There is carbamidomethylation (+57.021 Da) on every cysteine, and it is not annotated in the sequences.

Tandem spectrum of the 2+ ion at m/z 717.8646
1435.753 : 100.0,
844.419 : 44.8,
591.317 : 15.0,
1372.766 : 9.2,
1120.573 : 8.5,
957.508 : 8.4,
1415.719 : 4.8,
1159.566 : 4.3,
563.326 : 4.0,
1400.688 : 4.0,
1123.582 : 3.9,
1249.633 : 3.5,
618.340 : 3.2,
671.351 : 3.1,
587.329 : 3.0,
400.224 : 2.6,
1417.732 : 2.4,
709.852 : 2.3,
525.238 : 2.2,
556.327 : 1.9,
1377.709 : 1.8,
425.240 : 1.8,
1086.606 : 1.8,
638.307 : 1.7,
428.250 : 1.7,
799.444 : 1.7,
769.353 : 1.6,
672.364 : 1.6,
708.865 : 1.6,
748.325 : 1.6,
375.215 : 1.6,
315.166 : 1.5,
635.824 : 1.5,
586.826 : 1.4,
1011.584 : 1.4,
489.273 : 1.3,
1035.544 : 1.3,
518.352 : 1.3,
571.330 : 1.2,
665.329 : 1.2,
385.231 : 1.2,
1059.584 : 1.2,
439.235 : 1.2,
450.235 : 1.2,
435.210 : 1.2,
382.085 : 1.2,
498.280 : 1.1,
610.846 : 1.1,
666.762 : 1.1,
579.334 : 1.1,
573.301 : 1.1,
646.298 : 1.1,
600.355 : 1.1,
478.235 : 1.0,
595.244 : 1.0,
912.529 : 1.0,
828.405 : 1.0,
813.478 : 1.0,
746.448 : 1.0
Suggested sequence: GKEYLPENLDTR
Estimated confidence: 90%
Modifications: none; Formula: C62H99N17O22; Calculated mass: 1433.7151 Da; Precursor mass error: -0.3 ppm; Explained intensity: 35%; Bonds covered: 6 of 11; Precursor neutral mass: 1433.715 Da; Stretches of unproven order: P6-D10, T11-R12
Matched peaks: [(844.419, "y_7"), (957.508, "y_8 +L"), (1120.573, "y_9 +Y"), (1249.633, "y_10 +E"), (1377.709, "y_11 +K"), (315.166, "b_3 +GKE"), (478.235, "b_4 +Y"), (591.317, "b_5 +L"), (1159.566, "b_10"), (573.301, "b_5-H2O"), (671.351, "b_6-NH3"), (450.235, "a_4"), (563.326, "a_5"), (708.865, "precursor-H2O(2+)")]

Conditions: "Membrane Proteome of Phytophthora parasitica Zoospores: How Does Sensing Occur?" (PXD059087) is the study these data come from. This sample is of Phytophthora nicotianae origin. Sample conditions: material: zoospore flagella membrane fraction; time: zoospore stage; medium: V8 liquid medium, then 2% water agar for 7 days, zoospores released in water; extract: membrane-enriched (Mem-PER), SDS-PAGE gel band in-gel tryptic digest. Protease used: trypsin. The experiment used timsTOF Pro as its mass spectrometer.